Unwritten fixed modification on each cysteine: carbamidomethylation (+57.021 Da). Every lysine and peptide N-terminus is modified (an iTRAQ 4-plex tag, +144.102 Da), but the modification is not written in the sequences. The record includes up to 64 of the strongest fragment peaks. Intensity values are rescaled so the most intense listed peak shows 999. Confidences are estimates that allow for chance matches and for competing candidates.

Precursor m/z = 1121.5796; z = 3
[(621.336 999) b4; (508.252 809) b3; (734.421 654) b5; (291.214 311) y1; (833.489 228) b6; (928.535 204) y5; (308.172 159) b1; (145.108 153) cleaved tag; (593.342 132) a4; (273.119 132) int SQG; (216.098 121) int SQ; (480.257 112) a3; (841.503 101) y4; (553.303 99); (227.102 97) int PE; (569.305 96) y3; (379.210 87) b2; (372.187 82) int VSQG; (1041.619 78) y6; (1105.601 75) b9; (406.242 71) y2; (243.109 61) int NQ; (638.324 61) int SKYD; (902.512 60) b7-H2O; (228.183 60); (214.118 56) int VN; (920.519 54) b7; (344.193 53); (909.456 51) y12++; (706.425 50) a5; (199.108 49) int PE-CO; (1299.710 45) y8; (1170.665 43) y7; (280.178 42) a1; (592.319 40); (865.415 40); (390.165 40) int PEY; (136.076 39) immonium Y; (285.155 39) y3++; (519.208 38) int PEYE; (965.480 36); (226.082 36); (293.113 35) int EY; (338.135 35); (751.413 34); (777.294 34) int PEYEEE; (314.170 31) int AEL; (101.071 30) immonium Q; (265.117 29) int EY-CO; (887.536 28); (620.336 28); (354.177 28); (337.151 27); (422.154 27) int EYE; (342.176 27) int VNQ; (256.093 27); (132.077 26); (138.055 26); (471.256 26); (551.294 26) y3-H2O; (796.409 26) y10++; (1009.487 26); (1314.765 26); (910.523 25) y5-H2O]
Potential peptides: {"YAELLVSQGVVNQPEYEEEISKYDK": "99%"}
Molecular formula: C143[13C]9H236N33[15N]3O49
Bonds covered: 18 of 24
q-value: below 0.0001
From protein: 2-oxoglutarate dehydrogenase complex component E1 (Ogdh, Q60597)
Protein's organism: Mus musculus
Order not shown by the fragments: Q8-G9, V10-Q13, P14-E15, Y16-E17

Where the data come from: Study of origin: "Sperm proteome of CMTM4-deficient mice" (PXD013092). Sampled organism(s): Mus musculus. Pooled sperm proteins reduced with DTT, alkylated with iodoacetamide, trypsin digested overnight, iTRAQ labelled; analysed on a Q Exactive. The digesting enzyme was trypsin. Instrument: Q Exactive.